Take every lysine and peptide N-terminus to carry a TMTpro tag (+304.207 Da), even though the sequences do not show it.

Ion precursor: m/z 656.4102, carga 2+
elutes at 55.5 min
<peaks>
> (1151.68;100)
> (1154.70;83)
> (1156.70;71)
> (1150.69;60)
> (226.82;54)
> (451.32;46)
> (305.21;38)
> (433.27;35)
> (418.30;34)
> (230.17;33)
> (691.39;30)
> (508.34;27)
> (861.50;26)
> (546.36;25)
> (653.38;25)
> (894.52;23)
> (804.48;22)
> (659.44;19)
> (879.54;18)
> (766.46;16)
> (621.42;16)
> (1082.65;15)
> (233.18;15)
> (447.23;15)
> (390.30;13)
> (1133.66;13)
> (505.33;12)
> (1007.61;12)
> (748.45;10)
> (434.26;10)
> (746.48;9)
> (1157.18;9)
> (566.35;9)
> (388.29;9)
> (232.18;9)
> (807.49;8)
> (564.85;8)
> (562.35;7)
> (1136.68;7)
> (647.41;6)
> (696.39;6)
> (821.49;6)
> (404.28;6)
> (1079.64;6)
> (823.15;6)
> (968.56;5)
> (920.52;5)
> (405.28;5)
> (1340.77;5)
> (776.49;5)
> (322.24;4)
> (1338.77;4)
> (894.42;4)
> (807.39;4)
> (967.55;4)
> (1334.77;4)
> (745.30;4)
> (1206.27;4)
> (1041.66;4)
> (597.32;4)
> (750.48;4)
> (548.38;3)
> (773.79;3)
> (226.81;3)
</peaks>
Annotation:
451.32 → y1 +K
508.34 → y2 +G
621.42 → y3 +I
807.49 → y5 +GE
894.52 → y6 +S
418.30 → b1 +L
505.33 → b2 +S
562.35 → b3 +G
691.39 → b4 +E
804.48 → b5 +I
861.50 → b6 +G
390.30 → a1
776.49 → a5
305.21 → intact tag
Candidate: LSGEIGK
Reliability: secure, 99%
Mods: only the fixed ones; Calculated monoisotopic mass: 1310.8055 Da

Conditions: The sample derives from Bdellovibrio bacteriovorus HD100. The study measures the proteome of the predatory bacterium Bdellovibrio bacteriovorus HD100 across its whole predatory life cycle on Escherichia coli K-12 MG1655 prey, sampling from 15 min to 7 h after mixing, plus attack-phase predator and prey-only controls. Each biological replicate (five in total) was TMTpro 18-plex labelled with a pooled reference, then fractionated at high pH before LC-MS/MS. Recorded for this sample: strain: HD100 and K-12 MG1655; material: cell pellet; genotype: wild type; medium: Ca/HEPES buffer. Cleavage enzyme: trypsin. Acquisition instrument: Orbitrap Fusion Lumos.